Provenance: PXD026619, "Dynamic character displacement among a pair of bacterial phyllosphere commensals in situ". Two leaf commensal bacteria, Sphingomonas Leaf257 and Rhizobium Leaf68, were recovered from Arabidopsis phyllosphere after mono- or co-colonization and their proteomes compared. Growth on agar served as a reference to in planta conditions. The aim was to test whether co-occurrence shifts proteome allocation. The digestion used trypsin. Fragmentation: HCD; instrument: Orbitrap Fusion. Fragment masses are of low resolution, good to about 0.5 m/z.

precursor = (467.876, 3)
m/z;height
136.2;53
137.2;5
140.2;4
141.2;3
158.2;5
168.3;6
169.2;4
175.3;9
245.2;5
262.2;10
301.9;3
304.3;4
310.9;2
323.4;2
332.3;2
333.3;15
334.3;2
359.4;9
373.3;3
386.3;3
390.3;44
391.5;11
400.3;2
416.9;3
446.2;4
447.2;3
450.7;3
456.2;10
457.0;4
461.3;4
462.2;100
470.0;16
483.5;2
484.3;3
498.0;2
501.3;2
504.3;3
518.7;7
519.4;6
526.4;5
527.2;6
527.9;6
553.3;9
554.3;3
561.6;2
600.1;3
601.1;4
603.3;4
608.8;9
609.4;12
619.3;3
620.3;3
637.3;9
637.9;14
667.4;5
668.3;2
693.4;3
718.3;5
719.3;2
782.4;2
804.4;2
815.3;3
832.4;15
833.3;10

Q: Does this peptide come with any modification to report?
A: No, none.

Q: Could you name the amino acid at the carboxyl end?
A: R (arginine).

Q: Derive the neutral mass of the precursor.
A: Take the m/z, subtract 1.00728, multiply what remains by 3, and you get 1400.606 Da.

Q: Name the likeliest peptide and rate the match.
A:
1) QGYDRDNYGASR | 0.99

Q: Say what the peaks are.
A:
  175.3 y1 +R
  262.2 y2 +S
  333.3 y3 +A
  390.3 y4 +G
  553.3 y5 +Y
  667.4 y6 +N
  782.4 y7 +D
  470.0 y8^2 +R
  608.8 y10^2 +YD
  637.3 y11^2 +G
  245.2 y2-NH3
  446.2 b4-H2O
  359.4 b6-H2O^2
  832.4 b7-NH3
  462.2 precursor-H2O^3
  136.2 immonium Y
  391.5 y4 13C
  554.3 y5 13C
  668.3 y6 13C
  833.3 b7-NH3 13C

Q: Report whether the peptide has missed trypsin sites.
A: 1, namely after R5.